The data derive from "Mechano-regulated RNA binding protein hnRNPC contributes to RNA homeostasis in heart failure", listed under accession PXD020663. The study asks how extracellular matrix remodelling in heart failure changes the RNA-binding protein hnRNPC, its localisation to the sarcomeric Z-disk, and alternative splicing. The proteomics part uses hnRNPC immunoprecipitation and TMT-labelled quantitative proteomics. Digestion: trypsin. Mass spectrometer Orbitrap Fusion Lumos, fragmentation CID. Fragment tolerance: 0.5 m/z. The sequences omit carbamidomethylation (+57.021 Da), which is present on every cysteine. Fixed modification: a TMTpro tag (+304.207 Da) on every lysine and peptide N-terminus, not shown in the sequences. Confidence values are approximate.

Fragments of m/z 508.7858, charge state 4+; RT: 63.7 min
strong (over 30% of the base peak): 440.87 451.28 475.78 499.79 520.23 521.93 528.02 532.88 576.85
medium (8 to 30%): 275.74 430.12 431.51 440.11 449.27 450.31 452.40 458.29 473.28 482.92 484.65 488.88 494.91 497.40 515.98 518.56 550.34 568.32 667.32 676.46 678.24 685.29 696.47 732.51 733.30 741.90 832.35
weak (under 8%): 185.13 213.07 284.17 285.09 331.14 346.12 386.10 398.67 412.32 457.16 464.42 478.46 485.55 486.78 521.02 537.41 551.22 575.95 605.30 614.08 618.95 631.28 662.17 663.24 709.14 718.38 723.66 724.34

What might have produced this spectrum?
STSESTAALGCLVK
Conf.: 0.99

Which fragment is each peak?
275.74 y2²⁺
440.87 y5²⁺
451.28 y1
452.40 y1 13C
475.78 b7-H2O²⁺
484.65 b7²⁺
497.40 y6²⁺
520.23 b8²⁺
532.88 y7²⁺
550.34 y2
551.22 y2 13C
576.85 b9²⁺
605.30 b10²⁺
618.95 y9²⁺
676.46 b11-H2O²⁺
685.29 b11²⁺
741.90 b12²⁺

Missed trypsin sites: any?
No site was missed.

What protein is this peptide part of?
Immunoglobulin heavy constant gamma 2 (IGHG2, P01859), residues 17 to 30; number of other genes with the same peptide: 1.

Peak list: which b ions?
b7, b8, b9, b10, b11 and b12.